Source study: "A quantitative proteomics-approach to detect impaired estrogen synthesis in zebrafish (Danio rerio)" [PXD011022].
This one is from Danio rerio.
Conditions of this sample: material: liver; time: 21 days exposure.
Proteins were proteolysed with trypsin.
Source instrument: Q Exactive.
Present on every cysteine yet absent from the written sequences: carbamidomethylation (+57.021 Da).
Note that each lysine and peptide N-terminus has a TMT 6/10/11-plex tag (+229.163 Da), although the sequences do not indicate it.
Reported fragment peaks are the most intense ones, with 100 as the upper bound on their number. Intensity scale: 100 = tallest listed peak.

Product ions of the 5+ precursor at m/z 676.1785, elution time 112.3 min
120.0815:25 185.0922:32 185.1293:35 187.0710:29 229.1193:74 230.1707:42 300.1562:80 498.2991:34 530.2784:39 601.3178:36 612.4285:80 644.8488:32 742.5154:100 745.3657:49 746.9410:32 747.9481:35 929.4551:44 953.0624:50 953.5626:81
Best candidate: EGNASGTTLLDALDAILPPSRPTDKPLR, probability 60%
Measured neutral mass: 3375.856 Da
Peak identities:
m/z 742.5154: y4
m/z 746.9410: y11^2
m/z 498.2991: y11^3
m/z 953.0624: y15^2
m/z 530.2784: b3
m/z 601.3178: b4
m/z 745.3657: b6
m/z 929.4551: b8-18
m/z 185.0922: int. PS
m/z 185.1293: int. AL
m/z 187.0710: int. DA
m/z 229.1193: int. LD
m/z 300.1562: int. LDA
m/z 230.1707: cleaved tag
m/z 953.5626: y15^2 isotope